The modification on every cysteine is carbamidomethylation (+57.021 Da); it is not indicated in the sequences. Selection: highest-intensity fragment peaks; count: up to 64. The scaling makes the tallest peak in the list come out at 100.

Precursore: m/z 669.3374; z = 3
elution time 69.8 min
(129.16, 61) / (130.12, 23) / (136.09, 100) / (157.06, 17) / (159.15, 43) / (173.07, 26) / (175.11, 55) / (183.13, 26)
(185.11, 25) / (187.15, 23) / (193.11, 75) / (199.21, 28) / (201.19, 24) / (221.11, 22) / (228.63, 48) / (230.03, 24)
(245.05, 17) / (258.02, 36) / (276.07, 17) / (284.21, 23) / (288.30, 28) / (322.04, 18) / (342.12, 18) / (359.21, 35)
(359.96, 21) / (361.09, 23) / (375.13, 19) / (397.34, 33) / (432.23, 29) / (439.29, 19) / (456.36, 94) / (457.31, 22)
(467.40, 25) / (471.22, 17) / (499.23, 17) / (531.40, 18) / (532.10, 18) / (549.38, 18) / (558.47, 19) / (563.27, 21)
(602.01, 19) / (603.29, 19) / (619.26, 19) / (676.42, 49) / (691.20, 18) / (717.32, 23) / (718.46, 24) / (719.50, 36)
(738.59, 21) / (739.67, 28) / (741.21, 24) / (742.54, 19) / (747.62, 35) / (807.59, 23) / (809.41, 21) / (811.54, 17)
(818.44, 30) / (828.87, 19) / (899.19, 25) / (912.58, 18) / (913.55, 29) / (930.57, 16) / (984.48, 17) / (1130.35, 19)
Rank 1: DKGVVGFDIAGAEAGYPPSR (prob. 90%)
Formula: C89H136N24O29 | Monoisotopic mass: 2004.9905 Da | Matched intensity: 33% | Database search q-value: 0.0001 | Protein: Adenosine deaminase (add, A0QT14) | Organism: Mycolicibacterium smegmatis
Peak identities: 136.09 = immonium Y, 456.36 = y4, 175.11 = y1, 676.42 = y6, 228.63 = y4^2+, 747.62 = y7, 359.21 = y3, 818.44 = b8, 913.55 = b9-H2O, 284.21 = b3-NH3, 457.31 = y4 M+1, 619.26 = y5, 157.06 = y1-H2O, 499.23 = b5, 930.57 = y9-NH3

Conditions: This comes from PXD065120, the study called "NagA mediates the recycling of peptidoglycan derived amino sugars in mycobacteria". The sample was prepared from Mycolicibacterium smegmatis. Sample details: material: whole cells; medium: Middlebrook 7H9; time: mid-exponential phase (OD600 0.8); genotype: wild type. Peptides were produced with trypsin as the protease. The mass spectrometer was Orbitrap Fusion. Fragment masses are of low resolution, good to about 0.5 m/z.